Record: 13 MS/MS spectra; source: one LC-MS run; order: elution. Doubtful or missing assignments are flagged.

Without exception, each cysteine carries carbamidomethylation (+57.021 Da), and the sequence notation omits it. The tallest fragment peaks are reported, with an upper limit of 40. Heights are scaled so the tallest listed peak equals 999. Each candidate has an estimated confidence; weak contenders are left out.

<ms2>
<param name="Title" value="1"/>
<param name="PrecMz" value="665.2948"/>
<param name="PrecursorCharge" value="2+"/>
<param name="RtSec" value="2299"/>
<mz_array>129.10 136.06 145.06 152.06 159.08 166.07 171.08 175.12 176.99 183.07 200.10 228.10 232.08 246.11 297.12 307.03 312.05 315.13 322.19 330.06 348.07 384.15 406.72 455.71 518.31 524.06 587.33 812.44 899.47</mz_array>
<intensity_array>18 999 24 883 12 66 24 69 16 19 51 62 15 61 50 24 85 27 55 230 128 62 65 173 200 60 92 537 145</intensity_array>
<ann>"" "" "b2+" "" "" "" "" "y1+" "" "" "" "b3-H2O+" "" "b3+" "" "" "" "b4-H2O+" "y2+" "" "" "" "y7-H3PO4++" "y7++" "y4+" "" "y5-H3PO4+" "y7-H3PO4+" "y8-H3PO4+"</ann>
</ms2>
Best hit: SGTSSPQS(+79.97)PVFR
Certainty: 99%
Mods: phosphorylation on S8 | Share of listed intensity explained: 36% | Bond coverage: 6 of 11 | Stretches of unproven order: S1-G2, P6-S8, P9-V10

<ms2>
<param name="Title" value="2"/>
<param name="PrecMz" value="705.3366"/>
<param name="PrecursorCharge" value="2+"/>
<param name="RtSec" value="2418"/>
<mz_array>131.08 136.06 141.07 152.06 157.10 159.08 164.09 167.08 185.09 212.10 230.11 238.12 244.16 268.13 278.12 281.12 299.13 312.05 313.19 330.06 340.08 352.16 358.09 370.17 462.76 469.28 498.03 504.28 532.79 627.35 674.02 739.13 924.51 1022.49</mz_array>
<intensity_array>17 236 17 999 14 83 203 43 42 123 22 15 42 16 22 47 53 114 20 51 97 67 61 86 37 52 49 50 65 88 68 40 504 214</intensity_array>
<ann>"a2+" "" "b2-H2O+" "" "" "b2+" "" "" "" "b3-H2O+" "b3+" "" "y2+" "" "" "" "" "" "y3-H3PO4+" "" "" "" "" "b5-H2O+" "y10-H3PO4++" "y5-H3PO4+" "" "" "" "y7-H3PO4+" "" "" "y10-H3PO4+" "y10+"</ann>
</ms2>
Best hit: ASAGTPSLSAGVS(+79.97)PK
Certainty: 98%
Mods: phosphorylation on S13 | Share of listed intensity explained: 36% | Bond coverage: 4 of 14 | Stretches of unproven order: A1-S2, G4-T5, P6-S13, P14-K15

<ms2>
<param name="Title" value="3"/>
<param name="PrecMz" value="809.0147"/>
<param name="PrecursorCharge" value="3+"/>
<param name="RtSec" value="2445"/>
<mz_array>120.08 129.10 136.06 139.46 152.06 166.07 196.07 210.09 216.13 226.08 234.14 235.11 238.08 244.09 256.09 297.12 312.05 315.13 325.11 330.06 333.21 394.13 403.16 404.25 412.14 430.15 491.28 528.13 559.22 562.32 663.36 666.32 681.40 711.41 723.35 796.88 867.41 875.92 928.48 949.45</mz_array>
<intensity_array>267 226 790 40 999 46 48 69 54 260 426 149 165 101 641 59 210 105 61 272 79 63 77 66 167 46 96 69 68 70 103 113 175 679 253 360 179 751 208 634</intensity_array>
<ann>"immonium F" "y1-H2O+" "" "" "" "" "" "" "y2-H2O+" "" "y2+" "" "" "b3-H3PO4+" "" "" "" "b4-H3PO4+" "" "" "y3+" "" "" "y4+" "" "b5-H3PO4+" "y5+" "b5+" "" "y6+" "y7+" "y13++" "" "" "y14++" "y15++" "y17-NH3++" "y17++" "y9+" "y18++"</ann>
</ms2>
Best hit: S(+79.97)SSADFGTFNTSQSHQTASAVSK
Certainty: 40%
Other possibilities: SS(+79.97)SADFGTFNTSQSHQTASAVSK (30%); SSS(+79.97)ADFGTFNTSQSHQTASAVSK (30%)

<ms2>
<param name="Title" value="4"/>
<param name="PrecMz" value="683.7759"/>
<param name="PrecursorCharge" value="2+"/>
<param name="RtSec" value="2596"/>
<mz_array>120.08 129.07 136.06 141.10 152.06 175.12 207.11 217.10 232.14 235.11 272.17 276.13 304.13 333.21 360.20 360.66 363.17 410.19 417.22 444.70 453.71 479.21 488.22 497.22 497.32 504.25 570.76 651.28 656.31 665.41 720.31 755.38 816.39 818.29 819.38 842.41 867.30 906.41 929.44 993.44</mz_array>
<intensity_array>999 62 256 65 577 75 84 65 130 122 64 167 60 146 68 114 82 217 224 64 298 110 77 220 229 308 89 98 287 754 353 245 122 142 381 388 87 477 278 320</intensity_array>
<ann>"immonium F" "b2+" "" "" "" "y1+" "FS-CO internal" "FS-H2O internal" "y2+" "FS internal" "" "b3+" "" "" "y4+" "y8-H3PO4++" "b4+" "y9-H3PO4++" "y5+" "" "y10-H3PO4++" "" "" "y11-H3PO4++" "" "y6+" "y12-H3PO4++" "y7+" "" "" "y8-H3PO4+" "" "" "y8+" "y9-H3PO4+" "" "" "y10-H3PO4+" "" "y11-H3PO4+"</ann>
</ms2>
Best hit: GAFSSVS(+79.97)M(+15.99)SGGAGR
Certainty: 99%
Mods: phosphorylation on S7 and oxidation on M8 | Share of listed intensity explained: 57% | Bond coverage: 10 of 13 | Stretches of unproven order: G1-A2, S5-V6, G11-A12

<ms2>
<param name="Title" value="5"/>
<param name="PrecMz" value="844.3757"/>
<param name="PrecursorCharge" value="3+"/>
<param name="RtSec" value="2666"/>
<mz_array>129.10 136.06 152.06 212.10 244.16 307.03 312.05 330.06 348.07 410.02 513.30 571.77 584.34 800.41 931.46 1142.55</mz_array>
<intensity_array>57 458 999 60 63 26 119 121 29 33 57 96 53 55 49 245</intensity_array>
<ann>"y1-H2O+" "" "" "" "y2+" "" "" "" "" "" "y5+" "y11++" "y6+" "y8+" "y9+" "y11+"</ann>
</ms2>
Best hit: VSKS(+79.97)PS(+79.97)PASTSTVPNMTDAPTAPK
Certainty: 25%
Other possibilities: VSKS(+79.97)PSPASTS(+79.97)TVPNMTDAPTAPK (5%); VSKS(+79.97)PSPAS(+79.97)TSTVPNMTDAPTAPK (5%); VSKSPS(+79.97)PASTS(+79.97)TVPNMTDAPTAPK (5%); something else (60%)

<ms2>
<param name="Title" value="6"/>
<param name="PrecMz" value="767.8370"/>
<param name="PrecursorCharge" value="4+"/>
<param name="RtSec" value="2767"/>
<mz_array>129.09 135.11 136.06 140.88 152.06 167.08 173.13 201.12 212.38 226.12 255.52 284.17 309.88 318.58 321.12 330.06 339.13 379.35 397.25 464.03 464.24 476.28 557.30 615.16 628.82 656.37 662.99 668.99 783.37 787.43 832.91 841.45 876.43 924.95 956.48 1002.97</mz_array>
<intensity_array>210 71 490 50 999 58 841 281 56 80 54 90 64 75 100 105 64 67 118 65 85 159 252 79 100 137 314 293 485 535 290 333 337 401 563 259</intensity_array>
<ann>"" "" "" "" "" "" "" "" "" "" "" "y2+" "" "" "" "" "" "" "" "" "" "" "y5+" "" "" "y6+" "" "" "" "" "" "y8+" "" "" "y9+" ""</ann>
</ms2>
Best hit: EASS(+79.97)GGGGSSSNFHINVEESVDGQVVSSHK
Certainty: 15%
Other possibilities: EAS(+79.97)SGGGGSSSNFHINVEESVDGQVVSSHK (15%); EASSGGGGS(+79.97)SSNFHINVEESVDGQVVSSHK (10%); EASSGGGGSS(+79.97)SNFHINVEESVDGQVVSSHK (10%); something else (50%)

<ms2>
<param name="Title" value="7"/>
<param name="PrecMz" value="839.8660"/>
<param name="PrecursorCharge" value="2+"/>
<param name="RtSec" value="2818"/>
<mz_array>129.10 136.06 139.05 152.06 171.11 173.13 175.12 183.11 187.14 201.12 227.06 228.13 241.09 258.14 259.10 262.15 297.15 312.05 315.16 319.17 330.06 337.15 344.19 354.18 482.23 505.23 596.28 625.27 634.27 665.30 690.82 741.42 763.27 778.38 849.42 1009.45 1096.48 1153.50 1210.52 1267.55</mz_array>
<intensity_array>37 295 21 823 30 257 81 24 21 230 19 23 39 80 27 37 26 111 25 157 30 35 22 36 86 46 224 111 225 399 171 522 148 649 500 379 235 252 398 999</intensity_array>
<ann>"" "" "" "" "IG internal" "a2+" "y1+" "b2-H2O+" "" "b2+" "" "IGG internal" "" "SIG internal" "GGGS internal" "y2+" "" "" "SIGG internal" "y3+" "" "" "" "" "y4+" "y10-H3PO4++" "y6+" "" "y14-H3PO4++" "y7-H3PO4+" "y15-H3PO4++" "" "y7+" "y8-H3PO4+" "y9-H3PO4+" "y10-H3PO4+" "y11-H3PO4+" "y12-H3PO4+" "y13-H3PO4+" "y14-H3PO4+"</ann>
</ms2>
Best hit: ISIGGGSCAIS(+79.97)GGYGSR
Certainty: 99%
Mods: phosphorylation on S11 | Share of listed intensity explained: 73% | Bond coverage: 7 of 16 | Stretches of unproven order: I1-S2, I3-I10

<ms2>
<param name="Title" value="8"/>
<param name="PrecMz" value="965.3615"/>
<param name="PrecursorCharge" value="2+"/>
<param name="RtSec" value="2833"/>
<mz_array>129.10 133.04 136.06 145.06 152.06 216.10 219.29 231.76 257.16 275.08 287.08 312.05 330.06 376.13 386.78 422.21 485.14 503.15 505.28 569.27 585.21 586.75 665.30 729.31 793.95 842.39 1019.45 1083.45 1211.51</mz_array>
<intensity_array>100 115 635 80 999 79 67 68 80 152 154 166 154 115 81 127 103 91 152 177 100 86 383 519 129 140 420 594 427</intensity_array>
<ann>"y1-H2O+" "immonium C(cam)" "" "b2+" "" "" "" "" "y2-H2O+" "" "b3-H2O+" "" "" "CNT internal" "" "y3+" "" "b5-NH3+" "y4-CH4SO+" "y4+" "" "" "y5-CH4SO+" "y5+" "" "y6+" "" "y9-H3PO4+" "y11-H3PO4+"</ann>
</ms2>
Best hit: GSCNTTGAGS(+79.97)DICFM(+15.99)QK
Certainty: 90%
Mods: phosphorylation on S10 and oxidation on M15 | Share of listed intensity explained: 50% | Bond coverage: 5 of 16 | Stretches of unproven order: G1-S2, C3-D11, M15-K17

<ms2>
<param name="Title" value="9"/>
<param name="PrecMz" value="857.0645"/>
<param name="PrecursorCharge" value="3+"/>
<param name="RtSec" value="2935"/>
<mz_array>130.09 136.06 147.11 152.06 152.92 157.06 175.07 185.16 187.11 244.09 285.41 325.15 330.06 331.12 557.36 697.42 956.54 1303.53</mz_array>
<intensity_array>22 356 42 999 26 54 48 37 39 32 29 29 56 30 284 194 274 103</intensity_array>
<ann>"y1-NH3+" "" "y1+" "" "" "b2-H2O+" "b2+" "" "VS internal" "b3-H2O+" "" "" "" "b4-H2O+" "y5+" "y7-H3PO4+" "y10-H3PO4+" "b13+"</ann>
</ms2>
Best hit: SSSSSSQPEHSAMLVSTAAS(+79.97)PSLIK
Certainty: 85%
Other possibilities: something else (15%)
Mods: phosphorylation on S20 | Share of listed intensity explained: 42% | Bond coverage: 4 of 24 | Stretches of unproven order: S3-M13, L14-S20, P21-I24

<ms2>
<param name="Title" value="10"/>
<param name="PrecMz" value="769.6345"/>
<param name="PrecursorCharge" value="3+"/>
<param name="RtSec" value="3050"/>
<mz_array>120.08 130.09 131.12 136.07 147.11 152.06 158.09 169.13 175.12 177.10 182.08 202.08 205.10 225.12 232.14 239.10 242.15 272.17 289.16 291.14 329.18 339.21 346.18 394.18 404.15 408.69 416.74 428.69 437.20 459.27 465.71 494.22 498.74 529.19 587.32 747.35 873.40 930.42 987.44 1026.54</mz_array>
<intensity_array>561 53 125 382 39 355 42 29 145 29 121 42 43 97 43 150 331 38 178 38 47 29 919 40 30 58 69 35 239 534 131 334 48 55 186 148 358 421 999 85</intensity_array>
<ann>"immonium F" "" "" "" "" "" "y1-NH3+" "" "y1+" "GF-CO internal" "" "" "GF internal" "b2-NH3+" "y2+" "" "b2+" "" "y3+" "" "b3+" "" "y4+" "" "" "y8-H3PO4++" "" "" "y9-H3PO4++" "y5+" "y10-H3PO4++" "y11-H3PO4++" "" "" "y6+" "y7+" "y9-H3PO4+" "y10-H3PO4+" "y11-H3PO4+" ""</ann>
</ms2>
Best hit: LQSSS(+79.97)ASYGGGFGGGS(+79.97)CQLGGGR
Certainty: 30%
Other possibilities: LQSS(+79.97)SASYGGGFGGGS(+79.97)CQLGGGR (30%); LQSSSAS(+79.97)YGGGFGGGS(+79.97)CQLGGGR (25%); LQSSSASY(+79.97)GGGFGGGS(+79.97)CQLGGGR (5%)

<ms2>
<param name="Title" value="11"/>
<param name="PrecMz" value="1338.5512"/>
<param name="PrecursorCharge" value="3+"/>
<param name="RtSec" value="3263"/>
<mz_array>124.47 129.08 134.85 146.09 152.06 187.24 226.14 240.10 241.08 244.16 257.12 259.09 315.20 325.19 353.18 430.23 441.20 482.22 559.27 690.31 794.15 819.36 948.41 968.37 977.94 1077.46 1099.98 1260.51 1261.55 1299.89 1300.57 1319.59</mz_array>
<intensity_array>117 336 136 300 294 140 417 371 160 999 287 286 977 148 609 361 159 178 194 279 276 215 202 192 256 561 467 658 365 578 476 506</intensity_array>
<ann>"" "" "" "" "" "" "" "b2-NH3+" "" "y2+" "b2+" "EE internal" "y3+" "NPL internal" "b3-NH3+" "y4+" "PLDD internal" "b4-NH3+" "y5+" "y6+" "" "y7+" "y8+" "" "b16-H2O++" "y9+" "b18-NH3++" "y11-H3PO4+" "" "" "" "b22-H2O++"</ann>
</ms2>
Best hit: QQLEEEEENFSRPQIDENPLDDNS(+79.97)EEEMEDAPK
Certainty: 55%
Other possibilities: QQLEEEEENFS(+79.97)RPQIDENPLDDNSEEEMEDAPK (35%)

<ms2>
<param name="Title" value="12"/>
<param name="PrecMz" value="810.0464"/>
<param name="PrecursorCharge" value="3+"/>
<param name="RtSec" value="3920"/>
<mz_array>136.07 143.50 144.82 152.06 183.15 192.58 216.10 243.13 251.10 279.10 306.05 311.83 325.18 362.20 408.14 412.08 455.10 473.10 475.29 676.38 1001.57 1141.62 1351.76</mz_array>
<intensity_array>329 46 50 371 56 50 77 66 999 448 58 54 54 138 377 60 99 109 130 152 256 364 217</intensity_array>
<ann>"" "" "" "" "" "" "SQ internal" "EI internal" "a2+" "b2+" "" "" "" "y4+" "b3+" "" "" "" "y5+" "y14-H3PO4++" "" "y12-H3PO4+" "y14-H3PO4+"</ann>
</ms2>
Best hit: DYEIESQNPLAS(+79.97)PTNTLLGSAK
Certainty: 85%
Other possibilities: something else (15%)
Mods: phosphorylation on S12 | Share of listed intensity explained: 65% | Bond coverage: 4 of 21 | Stretches of unproven order: D1-Y2, I4-L17, G19-K22

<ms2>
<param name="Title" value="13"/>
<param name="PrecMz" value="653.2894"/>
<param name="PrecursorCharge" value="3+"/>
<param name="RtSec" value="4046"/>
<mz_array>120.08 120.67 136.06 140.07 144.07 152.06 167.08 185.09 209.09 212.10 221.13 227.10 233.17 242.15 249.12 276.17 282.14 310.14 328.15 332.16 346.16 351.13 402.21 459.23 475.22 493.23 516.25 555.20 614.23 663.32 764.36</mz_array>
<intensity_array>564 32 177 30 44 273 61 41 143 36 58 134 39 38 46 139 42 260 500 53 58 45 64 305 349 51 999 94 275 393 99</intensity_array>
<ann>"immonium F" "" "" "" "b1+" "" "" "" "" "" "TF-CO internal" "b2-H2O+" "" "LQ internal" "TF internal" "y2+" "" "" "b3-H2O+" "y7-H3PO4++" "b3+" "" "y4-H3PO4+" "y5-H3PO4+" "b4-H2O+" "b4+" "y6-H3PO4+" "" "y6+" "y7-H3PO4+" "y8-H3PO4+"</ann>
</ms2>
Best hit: (+42.01)-TTTFLQTSSSTFGGGS(+79.97)TR
Certainty: 90%
Other possibilities: (+42.01)-TTTFLQTSSSTFGGGST(+79.97)R (10%)
Mods: acetylation on the N-terminus and phosphorylation on S16 | Share of listed intensity explained: 77% | Bond coverage: 5 of 17 | Stretches of unproven order: L5-F12, G13-S16, T17-R18

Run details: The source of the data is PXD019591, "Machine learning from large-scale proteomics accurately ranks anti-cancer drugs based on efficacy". Sampled organism(s): Homo sapiens. Proteomic and phosphoproteomic profiling of a panel of AML, esophageal and hepatocellular carcinoma cell lines, each grown in three independent cultures, to train a machine learning model that ranks anti-cancer drugs by efficacy. Runs are basal profiles without drug treatment. Proteolytic enzyme: trypsin. Which instrument? Q Exactive Plus.